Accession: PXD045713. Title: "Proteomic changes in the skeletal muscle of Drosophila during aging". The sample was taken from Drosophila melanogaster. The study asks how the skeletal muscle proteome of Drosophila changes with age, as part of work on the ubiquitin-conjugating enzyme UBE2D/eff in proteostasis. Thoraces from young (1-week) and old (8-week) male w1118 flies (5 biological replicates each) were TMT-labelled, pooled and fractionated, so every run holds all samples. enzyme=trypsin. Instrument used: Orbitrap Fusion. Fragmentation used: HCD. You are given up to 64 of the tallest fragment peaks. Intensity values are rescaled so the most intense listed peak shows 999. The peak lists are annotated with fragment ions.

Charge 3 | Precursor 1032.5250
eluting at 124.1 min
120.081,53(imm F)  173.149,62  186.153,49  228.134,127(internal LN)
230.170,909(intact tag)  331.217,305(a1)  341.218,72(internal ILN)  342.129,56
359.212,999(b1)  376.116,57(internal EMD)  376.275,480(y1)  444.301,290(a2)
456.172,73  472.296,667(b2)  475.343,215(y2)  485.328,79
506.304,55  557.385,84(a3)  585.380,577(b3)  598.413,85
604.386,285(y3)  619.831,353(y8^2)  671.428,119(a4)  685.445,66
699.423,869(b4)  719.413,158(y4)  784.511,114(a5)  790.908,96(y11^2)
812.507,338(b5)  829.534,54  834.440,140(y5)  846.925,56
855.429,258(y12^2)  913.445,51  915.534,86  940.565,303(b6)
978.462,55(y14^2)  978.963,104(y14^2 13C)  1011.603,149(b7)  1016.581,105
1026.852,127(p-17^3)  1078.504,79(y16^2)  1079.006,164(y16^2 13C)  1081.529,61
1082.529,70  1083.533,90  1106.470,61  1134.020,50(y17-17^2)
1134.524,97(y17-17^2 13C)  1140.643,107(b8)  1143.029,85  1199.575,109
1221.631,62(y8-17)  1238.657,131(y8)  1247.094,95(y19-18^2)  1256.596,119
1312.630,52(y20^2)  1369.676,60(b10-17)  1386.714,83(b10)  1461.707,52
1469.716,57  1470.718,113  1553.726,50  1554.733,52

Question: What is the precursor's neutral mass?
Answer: It is 3094.553 Da, since (m/z − 1.00728) × 3 gives that value.

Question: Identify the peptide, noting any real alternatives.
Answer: [TMT6plex]-EILNLQAEMDEVQDTFRDDEVK[TMT6plex]
Reliability: 99%

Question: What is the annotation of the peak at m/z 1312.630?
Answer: m/z: 1312.630 | Ion: y20^2 | Description: the last 20 residues (LNLQAEMDEVQDTFRDDEVK), charge 2+

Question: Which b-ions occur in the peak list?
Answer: b1, b2, b3, b4, b5, b6, b7, b8 and b10.

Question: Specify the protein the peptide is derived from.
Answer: Uncharacterized protein, isoform D (Dmel\CG18304, M9PCE3), residues 465 to 486.